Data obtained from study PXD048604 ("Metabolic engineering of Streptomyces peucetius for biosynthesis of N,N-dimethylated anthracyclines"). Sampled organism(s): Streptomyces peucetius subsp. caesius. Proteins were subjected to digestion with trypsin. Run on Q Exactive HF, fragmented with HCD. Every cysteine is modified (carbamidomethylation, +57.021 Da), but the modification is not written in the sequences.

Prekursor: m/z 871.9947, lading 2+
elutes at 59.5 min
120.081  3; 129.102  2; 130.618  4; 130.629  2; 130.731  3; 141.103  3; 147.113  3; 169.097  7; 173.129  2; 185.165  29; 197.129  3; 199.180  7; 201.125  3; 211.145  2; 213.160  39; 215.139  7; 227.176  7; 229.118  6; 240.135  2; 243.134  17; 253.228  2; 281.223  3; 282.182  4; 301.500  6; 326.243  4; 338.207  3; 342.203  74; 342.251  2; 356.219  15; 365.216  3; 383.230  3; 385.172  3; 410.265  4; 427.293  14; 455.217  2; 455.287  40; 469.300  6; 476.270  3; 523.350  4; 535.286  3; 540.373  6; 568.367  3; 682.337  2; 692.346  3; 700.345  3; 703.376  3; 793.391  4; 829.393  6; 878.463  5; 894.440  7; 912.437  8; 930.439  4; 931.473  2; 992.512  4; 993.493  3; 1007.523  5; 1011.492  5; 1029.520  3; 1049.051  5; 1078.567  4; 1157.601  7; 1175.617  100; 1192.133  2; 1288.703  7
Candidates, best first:
- LVELIPALTTSEETVK, probability 0.99
Elemental formula: C78H135N17O27
Mass error: +2.0 ppm
Share of listed intensity explained: 80%
Cleavages seen: 11 of 15
Observed mass: 1741.975 Da
Order not shown by the fragments: L1-V2, S11-E12, E13-V15
Matched peaks:
  129.102 y1-H2O
  141.103 internal PA-CO
  147.113 y1
  169.097 internal PA
  173.129 internal TV-CO
  185.165 a2
  197.129 internal LT-H2O
  199.180 internal LI-CO
  201.125 internal TV
  211.145 internal IP
  213.160 b2
  215.139 internal LT
  227.176 internal LI
  229.118 internal VE
  243.134 internal EL
  282.182 internal IPA
  338.207 internal ELI-H2O
  342.203 b3
  356.219 internal ELI
  383.230 internal PALT
  427.293 a4
  455.287 b4
  476.270 y4
  540.373 a5
  568.367 b5
  692.346 y6
  793.391 y7
  894.440 y8
  1007.523 y9
  1078.567 y10
  1157.601 y11-H2O
  1175.617 y11
  1288.703 y12